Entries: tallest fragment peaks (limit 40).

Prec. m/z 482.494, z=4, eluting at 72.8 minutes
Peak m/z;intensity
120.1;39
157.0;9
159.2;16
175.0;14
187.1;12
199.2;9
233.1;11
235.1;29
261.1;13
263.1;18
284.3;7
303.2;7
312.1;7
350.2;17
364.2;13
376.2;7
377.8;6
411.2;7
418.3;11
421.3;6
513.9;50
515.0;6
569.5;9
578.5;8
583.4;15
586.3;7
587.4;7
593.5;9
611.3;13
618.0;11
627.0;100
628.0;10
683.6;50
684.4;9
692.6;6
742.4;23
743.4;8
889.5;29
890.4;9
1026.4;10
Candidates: {"VSDFLLPEHFMEAVHR": "secure"}
Matched intensity: 71%
Backbone bonds with an ion: 11 of 15
Protein match: Replicative DNA helicase (dnaB, A0A1S1NYT4)
Species: Methylorubrum extorquens
Observed mass: 1925.947 Da
Residues whose order the peaks leave open: V1-S2, D3-L5, E12-A13
Peak labels:
627.0  y(10)²⁺
513.9  y(8)²⁺
683.6  y(11)²⁺
120.1  Imm-F
889.5  y(7)
742.4  y(6)
159.2  a(2)
175.0  y(1)
611.3  y(5)
187.1  b(2)
418.3  y(10)³⁺
618.0  y(10)-H2O²⁺
1026.4  y(8)
157.0  y(1)-H2O or y(2)²⁺
569.5  y(9)-H2O²⁺
890.4  y(7) iso1
593.5  b(10)²⁺
743.4  y(6) iso1
578.5  y(9)²⁺
411.2  y(3)
284.3  b(3)-H2O
312.1  y(2)
421.3  a(4)

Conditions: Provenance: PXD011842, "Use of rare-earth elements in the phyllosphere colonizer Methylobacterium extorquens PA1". Sampled organism(s): Methylorubrum extorquens PA1. Conditions of this sample: strain: PA1; material: bacterial cells. Enzymatic digestion was performed using trypsin. Mass spectrometer: Orbitrap Fusion. Fragmentation method: HCD. Fragment tolerance: 0.5 m/z.